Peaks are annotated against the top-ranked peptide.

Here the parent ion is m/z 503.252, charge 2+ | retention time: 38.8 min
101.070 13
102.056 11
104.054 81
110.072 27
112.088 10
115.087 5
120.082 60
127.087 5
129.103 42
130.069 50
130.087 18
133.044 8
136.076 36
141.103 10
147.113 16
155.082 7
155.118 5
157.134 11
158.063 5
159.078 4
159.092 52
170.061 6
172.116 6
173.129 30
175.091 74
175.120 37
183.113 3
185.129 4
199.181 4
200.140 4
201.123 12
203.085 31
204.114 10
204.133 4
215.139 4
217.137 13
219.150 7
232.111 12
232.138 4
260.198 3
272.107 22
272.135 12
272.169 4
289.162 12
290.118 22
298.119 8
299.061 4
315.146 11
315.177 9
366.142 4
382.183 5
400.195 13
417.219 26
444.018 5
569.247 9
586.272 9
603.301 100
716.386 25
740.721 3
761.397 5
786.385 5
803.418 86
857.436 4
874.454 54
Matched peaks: 175.120 y1 +R, 289.162 y2 +N, 417.219 y3 +Q, 603.301 y4 +W, 716.386 y5 +I, 803.418 y6 +S, 874.454 y7 +A, 203.085 b2 +MA, 290.118 b3 +S, 272.135 y2-NH3, 400.195 y3-NH3, 586.272 y4-NH3, 786.385 y6-NH3, 857.436 y7-NH3, 272.107 b3-H2O, 175.091 a2, 159.078 internal AS, 173.129 internal SI-CO, 183.113 internal SI-H2O, 201.123 internal SI, 315.146 internal WQ, 101.070 imm Q, 104.054 imm M, 112.088 imm R-NH3, 159.092 imm W
Likeliest peptide: MASIWQNR, probability 99%
Molecular formula: C43H68N14O12S | Monoisotopic mass: 1004.4862 Da | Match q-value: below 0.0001 | Precursor neutral mass: 1004.489 Da | Residues the ladder does not order: none

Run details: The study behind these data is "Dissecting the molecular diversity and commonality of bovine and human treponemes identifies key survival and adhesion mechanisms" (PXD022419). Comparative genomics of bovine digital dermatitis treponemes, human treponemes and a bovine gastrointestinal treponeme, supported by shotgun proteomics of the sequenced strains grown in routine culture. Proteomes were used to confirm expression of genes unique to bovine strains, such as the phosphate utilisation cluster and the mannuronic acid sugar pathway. Conditions of this sample: material: cell pellet. Proteolytic enzyme: trypsin. The peptides were measured on Q Exactive.